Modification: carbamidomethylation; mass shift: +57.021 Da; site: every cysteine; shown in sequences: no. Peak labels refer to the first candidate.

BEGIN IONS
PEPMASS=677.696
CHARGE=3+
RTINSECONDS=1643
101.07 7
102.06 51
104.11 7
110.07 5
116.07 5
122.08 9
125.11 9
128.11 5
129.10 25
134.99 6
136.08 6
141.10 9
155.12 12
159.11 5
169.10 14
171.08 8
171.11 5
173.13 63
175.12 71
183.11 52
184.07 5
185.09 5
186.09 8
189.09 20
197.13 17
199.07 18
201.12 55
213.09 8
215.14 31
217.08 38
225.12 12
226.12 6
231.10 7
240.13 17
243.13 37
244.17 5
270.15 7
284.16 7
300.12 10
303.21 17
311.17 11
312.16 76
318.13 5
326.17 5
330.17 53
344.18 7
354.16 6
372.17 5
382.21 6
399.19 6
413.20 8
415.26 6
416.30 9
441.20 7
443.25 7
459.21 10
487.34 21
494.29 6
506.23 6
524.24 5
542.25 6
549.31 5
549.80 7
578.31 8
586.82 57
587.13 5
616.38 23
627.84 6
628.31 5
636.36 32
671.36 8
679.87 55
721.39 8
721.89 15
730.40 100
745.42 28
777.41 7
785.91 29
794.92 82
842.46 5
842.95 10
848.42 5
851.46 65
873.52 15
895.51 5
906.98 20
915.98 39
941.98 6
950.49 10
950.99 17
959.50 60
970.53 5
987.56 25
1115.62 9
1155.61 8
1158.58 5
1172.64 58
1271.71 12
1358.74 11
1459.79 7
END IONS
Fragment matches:
175.12 y1 +R
303.21 y2 +K
416.30 y3 +I
487.34 y4 +A
616.38 y5 +E
745.42 y6 +E
873.52 y7 +K
987.56 y8 +N
494.29 y8++
1115.62 y9 +Q
1172.64 y10 +G
586.82 y10++
1271.71 y11 +V
636.36 y11++
1358.74 y12 +S
679.87 y12++
1459.79 y13 +T
730.40 y13++
794.92 y14++ +E
851.46 y15++ +L
915.98 y16++ +E
959.50 y17++ +S
201.12 b2 +LS
330.17 b3 +E
443.25 b4 +L
970.53 y8-NH3
549.31 y9-H2O++
549.80 y9-NH3++
1155.61 y10-NH3
578.31 y10-NH3++
627.84 y11-NH3++
671.36 y12-NH3++
721.39 y13-H2O++
721.89 y13-NH3++
785.91 y14-H2O++
842.46 y15-H2O++
842.95 y15-NH3++
906.98 y16-H2O++
950.49 y17-H2O++
950.99 y17-NH3++
183.11 b2-H2O
312.16 b3-H2O
173.13 a2
415.26 a4
171.08 internal TS-H2O
186.09 internal GQ
189.09 internal TS
199.07 internal SE-H2O
213.09 internal ET-H2O
215.14 internal EL-CO
217.08 internal SE
225.12 internal EL-H2O
231.10 internal ET
243.13 internal EL
300.12 internal ETS-H2O
318.13 internal ETS
326.17 internal LET-H2O
344.18 internal LET
354.16 internal ELE-H2O
372.17 internal ELE
459.21 internal SELE
101.07 immonium Q
102.06 immonium E
First choice: LSELETSVGQNKEEAIKR (confidence 99%)
Modified residues: none | Chemical formula: C85H147N25O32 | Calculated mass: 2030.0644 Da | Intensity explained: 85% | Backbone bonds with an ion: 17 of 17 | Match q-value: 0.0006 | From protein: V-type proton ATPase subunit G (BOX15_Mlig008207g1, A0A267DRM6) | Position in protein: 81-98 | Taxon: Macrostomum lignano | Precursor neutral mass: 2030.066 Da

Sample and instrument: The sample analysed here came from Macrostomum lignano. Sample conditions: strain: DV1. Digestion enzyme: trypsin. Fragment spectra were generated by HCD and measured on Q Exactive.